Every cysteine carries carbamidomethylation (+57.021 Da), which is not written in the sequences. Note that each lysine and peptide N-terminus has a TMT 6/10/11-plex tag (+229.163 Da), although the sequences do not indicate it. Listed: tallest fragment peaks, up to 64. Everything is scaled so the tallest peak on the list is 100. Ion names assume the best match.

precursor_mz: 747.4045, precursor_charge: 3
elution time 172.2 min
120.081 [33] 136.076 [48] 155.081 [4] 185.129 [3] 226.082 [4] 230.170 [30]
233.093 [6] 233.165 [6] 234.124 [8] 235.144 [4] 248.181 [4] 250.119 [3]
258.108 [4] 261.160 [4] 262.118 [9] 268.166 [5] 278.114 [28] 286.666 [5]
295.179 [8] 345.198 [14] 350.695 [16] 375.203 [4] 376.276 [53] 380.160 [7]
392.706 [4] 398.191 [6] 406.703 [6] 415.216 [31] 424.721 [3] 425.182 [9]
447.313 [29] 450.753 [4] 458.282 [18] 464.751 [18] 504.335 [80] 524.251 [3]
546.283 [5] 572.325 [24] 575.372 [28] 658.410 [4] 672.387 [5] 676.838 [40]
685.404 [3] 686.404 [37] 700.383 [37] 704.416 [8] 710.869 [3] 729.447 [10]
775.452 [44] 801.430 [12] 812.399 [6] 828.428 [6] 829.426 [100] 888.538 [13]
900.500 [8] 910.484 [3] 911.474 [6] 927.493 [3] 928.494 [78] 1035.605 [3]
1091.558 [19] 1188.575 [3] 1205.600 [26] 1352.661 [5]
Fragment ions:
- y1+, 376.276
- y2+, 447.313
- y3+, 504.335
- y4+, 575.372
- y5+, 704.416
- y6+, 775.452
- y7+, 888.538
- y8+, 1035.605
- b1+, 345.198
- b2+, 458.282
- b3+, 572.325
- b4+, 700.383
- b5+, 829.426
- b6+, 928.494
- b7+, 1091.558
- b8+, 1205.600
- b9+, 1352.661
- y5-H2O+, 686.404
- b5-NH3+, 812.399
- b6-H2O+, 910.484
- b6-NH3+, 911.474
- b8-NH3+, 1188.575
- a4+, 672.387
- a5+, 801.430
- a6+, 900.500
- int LA, 185.129
- int FL-CO, 233.165
- int NF-CO, 234.124
- int YN-CO, 250.119
- int QE, 258.108
- int FL, 261.160
- int NF, 262.118
- int YN, 278.114
- int NFL, 375.203
- int YNF, 425.182
- int VYNF, 524.251
- Imm-F, 120.081
- Imm-Y, 136.076
- cleaved tag, 230.170
Leading candidate: DINQEVYNFLAT(+27.99)AGAK
Estimated probability: 0.90
Formula: C95[13C]8H160N22[15N]2O31 | Precursor error: +1.2 ppm | Matched intensity: 80% | Precursor neutral mass: 2239.192 Da | Order taken from the database: none

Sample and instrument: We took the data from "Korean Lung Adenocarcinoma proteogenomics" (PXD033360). This sample is of Homo sapiens origin. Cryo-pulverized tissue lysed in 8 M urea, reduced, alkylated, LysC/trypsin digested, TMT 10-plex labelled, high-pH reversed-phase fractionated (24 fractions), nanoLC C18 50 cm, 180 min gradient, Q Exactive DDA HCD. Sample conditions: material: lung tissue; clinical group: never-smoker lung adenocarcinoma without EGFR or ALK alteration; extract: tryptic peptides, high-pH reversed-phase fraction, global proteome; fraction: 10. Enzyme used for proteolysis: trypsin. Run on Q Exactive, fragmented with HCD.